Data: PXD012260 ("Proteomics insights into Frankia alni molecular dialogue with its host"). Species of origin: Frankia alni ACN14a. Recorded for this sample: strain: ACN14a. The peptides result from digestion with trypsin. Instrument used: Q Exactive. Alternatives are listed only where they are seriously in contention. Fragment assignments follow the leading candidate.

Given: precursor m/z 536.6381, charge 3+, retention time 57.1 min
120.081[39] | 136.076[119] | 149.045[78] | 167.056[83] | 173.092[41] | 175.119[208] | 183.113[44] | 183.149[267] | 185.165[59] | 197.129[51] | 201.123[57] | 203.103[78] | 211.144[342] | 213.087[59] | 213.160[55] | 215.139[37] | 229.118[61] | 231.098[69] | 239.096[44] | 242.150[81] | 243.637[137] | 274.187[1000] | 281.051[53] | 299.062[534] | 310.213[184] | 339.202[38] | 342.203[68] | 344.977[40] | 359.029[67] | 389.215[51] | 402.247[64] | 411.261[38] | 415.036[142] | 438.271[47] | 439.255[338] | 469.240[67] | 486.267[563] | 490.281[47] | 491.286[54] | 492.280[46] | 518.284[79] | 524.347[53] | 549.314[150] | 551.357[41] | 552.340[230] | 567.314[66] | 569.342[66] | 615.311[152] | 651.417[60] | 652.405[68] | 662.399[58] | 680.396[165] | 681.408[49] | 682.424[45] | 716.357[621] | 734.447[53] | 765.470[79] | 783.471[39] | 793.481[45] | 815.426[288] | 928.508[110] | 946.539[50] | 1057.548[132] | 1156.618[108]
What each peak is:
mz,ion
175.12,y(1) +R
274.19,y(2) +V
389.22,y(3) +D
486.27,y(4) +P
243.64,y(4)(2+)
615.31,y(5) +E
716.36,y(6) +T
815.43,y(7) +V
928.51,y(8) +I
1057.55,y(9) +E
1156.62,y(10) +V
242.15,b(3) +AGI
339.20,b(4) +P
551.36,b(6) +LV
680.40,b(7) +E
793.48,b(8) +I
469.24,y(4)-NH3
652.41,a(7)
183.11,int VT-H2O
183.15,int IP-CO
185.17,int LV-CO
201.12,int VT
203.10,int TE-CO
211.14,int IP
213.09,int PD
213.16,int LV
229.12,int VE
231.10,int TE
310.21,int PLV
342.20,int LVE
439.26,int PLVE
552.34,int PLVEI
Peptide candidates:
1) AGIPLVEIVTEPDVR, secure
Formula: C72H122N18O23
Theoretical neutral mass: 1606.8930 Da
Share of listed intensity explained: 70%
Backbone bonds with an ion: 12 of 14
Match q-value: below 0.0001
Taxon: Frankia alni
Measured neutral mass: 1606.892 Da
Residues the ladder does not order: A1-I3